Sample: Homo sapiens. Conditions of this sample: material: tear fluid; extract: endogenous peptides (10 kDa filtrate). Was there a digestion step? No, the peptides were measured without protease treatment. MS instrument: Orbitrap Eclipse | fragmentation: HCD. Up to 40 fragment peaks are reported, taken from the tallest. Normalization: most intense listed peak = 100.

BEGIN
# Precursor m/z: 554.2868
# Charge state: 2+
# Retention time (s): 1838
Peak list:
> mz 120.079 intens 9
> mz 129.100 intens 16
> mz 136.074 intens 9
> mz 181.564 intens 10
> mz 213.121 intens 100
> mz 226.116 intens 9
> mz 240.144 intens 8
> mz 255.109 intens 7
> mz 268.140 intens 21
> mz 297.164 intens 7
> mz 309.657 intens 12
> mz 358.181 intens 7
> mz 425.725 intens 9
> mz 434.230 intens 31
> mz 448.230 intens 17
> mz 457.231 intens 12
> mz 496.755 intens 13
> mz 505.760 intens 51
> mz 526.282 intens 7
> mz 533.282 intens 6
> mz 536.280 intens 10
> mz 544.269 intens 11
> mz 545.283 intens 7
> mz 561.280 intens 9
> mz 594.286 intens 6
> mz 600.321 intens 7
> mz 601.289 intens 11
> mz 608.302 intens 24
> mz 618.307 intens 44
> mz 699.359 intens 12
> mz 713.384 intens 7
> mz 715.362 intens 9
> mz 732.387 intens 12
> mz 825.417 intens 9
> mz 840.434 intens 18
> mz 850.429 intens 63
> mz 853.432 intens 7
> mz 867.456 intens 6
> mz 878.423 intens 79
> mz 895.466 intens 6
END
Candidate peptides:
#1 (-17.03)-QRGPRGPYPP, 90%
Calculated mass: 1106.5621 Da
Bond coverage: 4 of 9
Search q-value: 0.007
Measured neutral mass: 1106.559 Da
Residues whose order the peaks leave open: Q1-R2, G3-P7
Fragment ions:
| m/z | ion |
|---|---|
| 213.12 | y2 |
| 878.42 | b8-NH3 |
| 618.31 | b6-NH3 |
| 268.14 | b2 |
| 840.43 | y8 |
| 448.23 | b8(2+) |
| 496.76 | b9(2+) |
| 309.66 | b6-NH3(2+) |
| 732.39 | b7 |
| 561.28 | b5-NH3 |
| 715.36 | b7-NH3 |
| 136.07 | Imm-Y |
| 240.14 | a2 |
| 545.28 | precursor-H2O(2+) |
| 358.18 | b7-NH3(2+) |
| 297.16 | a3 |